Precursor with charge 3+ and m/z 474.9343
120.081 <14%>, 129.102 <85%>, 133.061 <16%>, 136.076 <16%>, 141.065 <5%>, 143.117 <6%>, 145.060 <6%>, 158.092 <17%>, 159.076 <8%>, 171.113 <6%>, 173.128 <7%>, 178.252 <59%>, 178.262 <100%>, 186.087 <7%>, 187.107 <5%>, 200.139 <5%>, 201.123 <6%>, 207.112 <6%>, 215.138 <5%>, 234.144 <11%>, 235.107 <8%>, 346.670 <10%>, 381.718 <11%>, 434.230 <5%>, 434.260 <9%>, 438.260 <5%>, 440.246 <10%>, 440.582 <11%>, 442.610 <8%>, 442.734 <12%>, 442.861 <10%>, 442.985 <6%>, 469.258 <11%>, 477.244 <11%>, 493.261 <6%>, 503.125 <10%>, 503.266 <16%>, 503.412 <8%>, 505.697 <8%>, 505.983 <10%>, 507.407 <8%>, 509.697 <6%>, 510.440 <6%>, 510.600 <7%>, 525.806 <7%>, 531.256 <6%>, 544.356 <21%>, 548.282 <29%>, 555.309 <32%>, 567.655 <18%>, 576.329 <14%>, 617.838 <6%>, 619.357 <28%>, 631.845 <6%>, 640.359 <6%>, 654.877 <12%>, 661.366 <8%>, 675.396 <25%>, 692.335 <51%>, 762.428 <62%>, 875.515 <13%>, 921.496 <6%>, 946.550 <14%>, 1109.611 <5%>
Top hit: NAKYAISMARKIG, probability 0.99
Modifications: none; Formula: C62H107N19O17S; Share of listed intensity explained: 36%; Source protein: Plastin-2 (LCP1, P13796); Protein positions: 582-594; Observed mass: 1421.781 Da; Residues whose order the peaks leave open: A9-K11, I12-G13
Peak assignments:
136.08,immonium Y
158.09,a2
171.11,y2-H2O
186.09,b2
381.72,y7 2+
438.26,y8 2+
469.26,precursor-NH3 3+
477.24,b4
531.26,b5-NH3
544.36,y5
548.28,b5
555.31,y10 2+
617.84,b11 2+
619.36,y11 2+
654.88,y12 2+
661.37,b6
675.40,y6
762.43,y7
875.52,y8
946.55,y9
1109.61,y10

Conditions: Derived from Homo sapiens. Sample conditions: material: brain tumor tissue; clinical group: medulloblastoma; extract: HLA class II immunoprecipitation (Tü39 and L243). The peptides were not produced by a protease digestion step. Acquisition details: instrument Orbitrap Fusion Lumos, fragmentation HCD.